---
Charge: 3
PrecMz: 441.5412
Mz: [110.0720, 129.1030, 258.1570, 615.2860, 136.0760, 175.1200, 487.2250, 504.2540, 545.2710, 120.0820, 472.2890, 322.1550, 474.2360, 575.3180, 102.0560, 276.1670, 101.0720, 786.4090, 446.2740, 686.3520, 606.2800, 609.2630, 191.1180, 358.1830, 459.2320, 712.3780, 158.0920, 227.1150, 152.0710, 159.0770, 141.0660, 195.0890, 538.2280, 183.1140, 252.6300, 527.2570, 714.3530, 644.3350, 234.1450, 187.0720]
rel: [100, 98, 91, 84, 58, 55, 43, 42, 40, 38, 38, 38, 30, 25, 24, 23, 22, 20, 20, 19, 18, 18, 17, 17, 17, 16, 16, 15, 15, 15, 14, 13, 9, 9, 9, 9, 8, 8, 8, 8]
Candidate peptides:
1) SRNEQVATDM[Oxidation]R: very strong
Elemental formula: C50H87N19O21S
Monoisotopic mass: 1321.6045 Da
Explained intensity: 43%
From protein: argininosuccinate lyase (arg-10, Q7S4I8)
Position in protein: 118-128
Organism: Neurospora crassa
Residues whose order the peaks leave open: S1-N3, T8-D9
Peaks accounted for:
258.1570	y2-64
615.2860	b5
175.1200	y1
487.2250	b4
545.2710	y5-64
322.1550	y2
102.0560	E immonium
101.0720	Q immonium
609.2630	y5
358.1830	b3
459.2320	a4
158.0920	y1-17
227.1150	b2-17
538.2280	y4
714.3530	b6
644.3350	y6-64

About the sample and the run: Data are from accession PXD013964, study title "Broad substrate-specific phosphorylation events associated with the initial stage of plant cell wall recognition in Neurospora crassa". Sample species: Neurospora crassa. Conditions of this sample: strain: FGSC 2489; genotype: wild type; medium: Vogel's salts, pre-grown on 2% sucrose; treatment: D-xylose; dose: 2 mM; time: 2 minute. Protein cleavage by trypsin. Instrument used: Q Exactive.